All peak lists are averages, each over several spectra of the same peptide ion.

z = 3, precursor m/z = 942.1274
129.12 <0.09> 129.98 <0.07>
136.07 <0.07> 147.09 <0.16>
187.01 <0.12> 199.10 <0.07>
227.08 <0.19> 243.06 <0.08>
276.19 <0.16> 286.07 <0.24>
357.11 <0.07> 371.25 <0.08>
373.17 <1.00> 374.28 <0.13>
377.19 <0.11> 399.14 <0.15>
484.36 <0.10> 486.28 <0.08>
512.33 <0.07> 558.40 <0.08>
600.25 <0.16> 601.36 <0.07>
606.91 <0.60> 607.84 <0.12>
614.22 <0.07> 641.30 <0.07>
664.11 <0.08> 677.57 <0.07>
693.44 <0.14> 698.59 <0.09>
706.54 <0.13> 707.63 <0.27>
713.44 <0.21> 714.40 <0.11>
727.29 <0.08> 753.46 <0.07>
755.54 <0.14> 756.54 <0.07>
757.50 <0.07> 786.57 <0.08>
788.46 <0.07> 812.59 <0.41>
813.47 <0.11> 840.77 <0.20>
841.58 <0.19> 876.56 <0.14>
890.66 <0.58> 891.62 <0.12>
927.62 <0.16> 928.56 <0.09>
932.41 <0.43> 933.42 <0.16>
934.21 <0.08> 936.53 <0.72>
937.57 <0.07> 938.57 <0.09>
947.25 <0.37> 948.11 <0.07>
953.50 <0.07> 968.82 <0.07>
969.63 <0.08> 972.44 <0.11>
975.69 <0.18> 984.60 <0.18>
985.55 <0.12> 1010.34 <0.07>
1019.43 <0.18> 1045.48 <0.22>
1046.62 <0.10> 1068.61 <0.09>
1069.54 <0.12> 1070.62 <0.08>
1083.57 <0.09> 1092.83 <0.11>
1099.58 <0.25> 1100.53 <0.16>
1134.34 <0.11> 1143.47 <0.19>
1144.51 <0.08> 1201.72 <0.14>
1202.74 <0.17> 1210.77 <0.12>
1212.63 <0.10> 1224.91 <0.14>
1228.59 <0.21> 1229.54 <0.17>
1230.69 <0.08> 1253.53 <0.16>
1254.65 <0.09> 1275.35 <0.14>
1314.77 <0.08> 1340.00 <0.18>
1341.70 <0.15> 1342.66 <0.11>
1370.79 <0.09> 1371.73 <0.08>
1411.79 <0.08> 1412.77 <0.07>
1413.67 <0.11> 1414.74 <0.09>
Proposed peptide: N[Deamidated]LKYRYEEDNSPLGVIGSFTYTEK, probability 98%
Monoisotopic mass: 2823.3603 Da
Protein: Outer membrane protein X (ompX, P0A917)
Residues: 48-71
Order not fixed by the main ion series: N1-K3, Y4-D9, T20-Y21
Assigned peaks: 936.53 is parent-H2O³⁺; 606.91 is b9²⁺; 890.66 is b15²⁺; 932.41 is y8; 812.59 is b13²⁺; 947.25 is b16²⁺; 707.63 is b11²⁺; 1045.48 is y9; 840.77 is b14²⁺; 975.69 is b17²⁺; 1019.43 is b18²⁺; 1340.00 is b23²⁺; 276.19 is y2; 933.42 is y8+i; 147.09 is y1; 1201.72 is y11; 1224.91 is b21²⁺; 1275.35 is b22²⁺; 706.54 is y13²⁺; 1069.54 is a8; 377.19 is y3; 1092.83 is b19²⁺; 1413.67 is b11; 1212.63 is b9; 1046.62 is y9+i; 129.12 is y1-H2O; 1083.57 is b19-H2O²⁺; 1414.74 is b11+i; 1411.79 is y13; 1314.77 is y12; 664.11 is b10²⁺; 641.30 is y5; 136.07 is immonium Y; 788.46 is y6; 357.11 is b3; 1412.77 is y13+i

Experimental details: Species: Escherichia coli. The fragments were produced by HCD. The fragment scans are low resolution (about ±0.5 m/z).